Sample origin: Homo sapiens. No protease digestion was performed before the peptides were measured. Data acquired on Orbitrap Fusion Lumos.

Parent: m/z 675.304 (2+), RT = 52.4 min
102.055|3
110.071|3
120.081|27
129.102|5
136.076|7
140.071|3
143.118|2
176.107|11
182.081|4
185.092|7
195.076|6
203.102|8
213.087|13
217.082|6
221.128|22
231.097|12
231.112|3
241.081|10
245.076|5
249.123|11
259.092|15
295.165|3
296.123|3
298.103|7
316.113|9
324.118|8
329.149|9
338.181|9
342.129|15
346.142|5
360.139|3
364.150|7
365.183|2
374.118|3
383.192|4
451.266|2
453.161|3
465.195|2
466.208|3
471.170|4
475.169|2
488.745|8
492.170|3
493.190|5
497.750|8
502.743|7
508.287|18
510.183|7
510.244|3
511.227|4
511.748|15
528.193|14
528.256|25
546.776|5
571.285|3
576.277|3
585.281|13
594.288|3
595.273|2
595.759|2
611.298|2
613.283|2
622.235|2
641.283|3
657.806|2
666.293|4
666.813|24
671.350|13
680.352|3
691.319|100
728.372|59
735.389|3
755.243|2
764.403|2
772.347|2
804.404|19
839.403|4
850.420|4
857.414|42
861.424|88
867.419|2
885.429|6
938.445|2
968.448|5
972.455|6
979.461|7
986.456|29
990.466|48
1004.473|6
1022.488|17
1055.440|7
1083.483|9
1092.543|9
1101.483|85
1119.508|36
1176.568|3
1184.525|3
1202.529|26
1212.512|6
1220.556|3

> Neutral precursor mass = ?
1348.593 Da, the result of (m/z minus 1.00728) times 2.

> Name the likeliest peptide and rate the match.
FTDEEGYGRYL - 0.99

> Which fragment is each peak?
y2 = 295.165, y3 = 451.266, y4 = 508.287, y5 = 671.350, y6 = 728.372, y7 = 857.414, y8 = 986.456, y9 = 1101.483, y10 = 1202.529, b2 = 249.123, b3 = 364.150, b4 = 493.190, b5 = 622.235, b9 = 1055.440, y7-H2O = 839.403, y8-H2O = 968.448, y10-H2O = 1184.525, b2-H2O = 231.112, b3-H2O = 346.142, a2 = 221.128, a4 = 465.195, precursor-H2O++ = 666.293, internal EEG-H2O = 298.103, internal EEG = 316.113, internal DEE = 374.118, internal TDEE = 475.169, imm(E) = 102.055, imm(F) = 120.081, imm(Y) = 136.076
Looks chimeric with: EELEDRLHFY, 2+, precursor 675.82. Ions: y1 = 182.081, b2 = 259.092, y2 = 329.149, y3 = 466.208, y5 = 735.389, b6 = 772.347, y6 = 850.420, b7 = 885.429, y7 = 979.461, b8 = 1022.488, y8 = 1092.543